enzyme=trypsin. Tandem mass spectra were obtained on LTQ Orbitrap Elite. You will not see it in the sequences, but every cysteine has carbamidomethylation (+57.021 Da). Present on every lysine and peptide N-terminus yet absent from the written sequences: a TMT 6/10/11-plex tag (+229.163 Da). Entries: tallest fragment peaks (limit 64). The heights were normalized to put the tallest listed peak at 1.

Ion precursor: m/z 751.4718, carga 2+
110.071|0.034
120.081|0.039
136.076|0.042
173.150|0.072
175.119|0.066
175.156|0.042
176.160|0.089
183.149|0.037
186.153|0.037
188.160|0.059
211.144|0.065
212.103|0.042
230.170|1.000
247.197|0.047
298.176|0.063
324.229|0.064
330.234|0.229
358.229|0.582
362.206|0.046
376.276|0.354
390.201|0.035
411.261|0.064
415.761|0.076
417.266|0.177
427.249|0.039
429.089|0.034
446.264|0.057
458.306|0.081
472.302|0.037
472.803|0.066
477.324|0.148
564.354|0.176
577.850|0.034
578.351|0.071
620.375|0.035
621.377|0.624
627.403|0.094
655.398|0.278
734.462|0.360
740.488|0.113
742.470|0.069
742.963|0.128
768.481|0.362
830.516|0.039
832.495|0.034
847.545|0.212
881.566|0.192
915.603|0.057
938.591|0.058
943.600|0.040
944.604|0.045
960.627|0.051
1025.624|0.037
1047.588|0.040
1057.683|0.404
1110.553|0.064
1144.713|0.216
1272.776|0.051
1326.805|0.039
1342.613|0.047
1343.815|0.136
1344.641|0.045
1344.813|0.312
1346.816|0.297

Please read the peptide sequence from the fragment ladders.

Neutral precursor mass: 1500.929 Da, from m/z 751.4718 at charge 2+.

Beginning at water plus a proton (19.018), read the y ions from the C-terminus:
y1 376.276: +357.258 = K(+229.16)
y2 477.324: +101.048 = T
y3 564.354: +87.030 = S
y4 621.377: +57.023 = G
y5 734.462: +113.085 = L/I
y6 847.545: +113.083 = L/I
y7 960.627: +113.082 = L/I
y8 1057.683: +97.056 = P
y9 1144.713: +87.030 = S
MH+ minus the last y ion: 357.22 = Q with the terminal +229.16

The b ladder begins at 1.007 (a proton) and is read from the N-terminus:
b1 358.229: +357.222 = Q with the terminal +229.16
b(n) 655.398: +297.169 = an open gap
b(n) 768.481: +113.083 = L/I
b(n) 881.566: +113.085 = L/I
b(n) 938.591: +57.025 = G
b(n) 1025.624: +87.033 = S
Whole peptide (MH+, less water) minus the last b ion: 458.30 = a gap that could be K(+229.16) + T

Result: QSPLLIGSTK, 1500.928 Da (calculated). These steps cannot tell L from I.

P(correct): 0.99
Interpreted peaks:
183.15 PL-CO internal
211.14 PL internal
230.17 tag ion
298.18 SPL internal
324.23 PLL internal
330.23 a1
358.23 b1
376.28 y1
411.26 SPLL internal
415.76 y6-NH3^2
417.27 a2
427.25 b2-H2O
472.30 y7-NH3^2
477.32 y2
564.35 y3
621.38 y4
627.40 a4
655.40 b4
734.46 y5
740.49 a5
742.47 parent-H2O^2
742.96 parent-NH3^2
768.48 b5
830.52 y6-NH3
847.55 y6
881.57 b6
938.59 b7
943.60 y7-NH3
944.60 y7-NH3+i
960.63 y7
1025.62 b8
1057.68 y8
1144.71 y9